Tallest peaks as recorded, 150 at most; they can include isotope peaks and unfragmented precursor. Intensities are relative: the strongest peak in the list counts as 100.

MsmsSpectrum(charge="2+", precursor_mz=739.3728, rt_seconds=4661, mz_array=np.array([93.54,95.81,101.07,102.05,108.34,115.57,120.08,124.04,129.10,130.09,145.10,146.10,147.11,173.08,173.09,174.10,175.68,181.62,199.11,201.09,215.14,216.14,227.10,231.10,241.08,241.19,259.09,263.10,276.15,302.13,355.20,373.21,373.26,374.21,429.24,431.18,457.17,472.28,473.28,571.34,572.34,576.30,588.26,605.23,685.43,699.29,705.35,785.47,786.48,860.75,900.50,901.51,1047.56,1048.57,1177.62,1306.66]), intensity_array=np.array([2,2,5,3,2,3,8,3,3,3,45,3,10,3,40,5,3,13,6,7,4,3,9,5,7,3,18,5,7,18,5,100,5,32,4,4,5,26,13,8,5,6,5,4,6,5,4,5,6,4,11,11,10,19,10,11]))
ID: TAEEFDTLVVPEK
Confidence in the match: 99%
Alternative assignments: none
Modifications: none | Calculated mass: 1476.7348 Da | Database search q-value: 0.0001 | Measured neutral mass: 1476.731 Da
Labelled peaks: 147.11 [y1], 276.15 [y2], 373.21 [y3], 472.28 [y4], 571.34 [y5], 785.47 [y7], 900.50 [y8], 1047.56 [y9], 173.09 [b2], 302.13 [b3], 431.18 [b4], 129.10 [y1-H2O], 130.09 [y1-NH3], 355.20 [y3-H2O], 145.10 [a2], 199.11 [int(PE-CO)], 201.09 [int(AE)], 215.14 [int(TL)], 227.10 [int(PE)], 231.10 [int(EE-CO)], 241.08 [int(EE-H2O)], 259.09 [int(EE)], 263.10 [int(FD)], 429.24 [int(DTLV)], 102.05 [imm E], 120.08 [imm F], 146.10 [a2 13C], 174.10 [b2 13C], 374.21 [y3 13C], 473.28 [y4 13C], 901.51 [y8 13C]

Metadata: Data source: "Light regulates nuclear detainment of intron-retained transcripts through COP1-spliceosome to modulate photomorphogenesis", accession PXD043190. Organism: Arabidopsis thaliana. The study asks how light and the E3 ligase COP1 control intron retention and nuclear detainment of intron-retained transcripts through the spliceosome during Arabidopsis seedling photomorphogenesis. For this proteomics part, tagged dominant cop1-6 suppressor proteins (DCS1–DCS6) were immunoprecipitated from overexpression lines, and co-purified proteins were identified to define the DCS interactomes and their links to the spliceosome. Immunoprecipitation of tagged DCS proteins, on-bead Lys-C/trypsin digestion, StageTip cleanup; Easy-nLC 1200 with a 35 cm C18 column, 75 min gradient; Orbitrap Eclipse DDA with HCD fragmentation and ion-trap MS2. Conditions of this sample: genotype: DCS1 overexpression (YFP tag); treatment: immunoprecipitation bait DCS1 (YFP tag). Proteins were digested with trypsin. Fragment ions were generated by HCD.